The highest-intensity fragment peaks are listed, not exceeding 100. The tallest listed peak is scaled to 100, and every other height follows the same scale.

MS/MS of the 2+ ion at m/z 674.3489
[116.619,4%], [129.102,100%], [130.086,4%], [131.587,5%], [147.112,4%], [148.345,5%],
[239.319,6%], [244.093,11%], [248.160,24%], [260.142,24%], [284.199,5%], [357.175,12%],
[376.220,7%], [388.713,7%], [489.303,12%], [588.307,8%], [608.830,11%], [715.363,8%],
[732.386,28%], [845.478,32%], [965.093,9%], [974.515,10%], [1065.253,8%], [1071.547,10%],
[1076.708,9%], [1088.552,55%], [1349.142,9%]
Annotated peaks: 129.10 [y1-H2O]; 130.09 [y1-NH3]; 147.11 [y1]; 244.09 [internal NE]; 248.16 [y2]; 260.14 [b2]; 357.18 [internal NEI]; 376.22 [y3]; 489.30 [y4]; 608.83 [y10²⁺]; 715.36 [y6-NH3]; 732.39 [y6]; 845.48 [y7]; 974.52 [y8]; 1088.55 [y9]
Likeliest peptide: MKNEIQDLQTK, probability 99%
Modified residues: none | Bonds covered: 9 of 10 | Species: Homo sapiens | Residues whose order the peaks leave open: Q6-D7

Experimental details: Origin (species): Homo sapiens. Ions fragmented via HCD.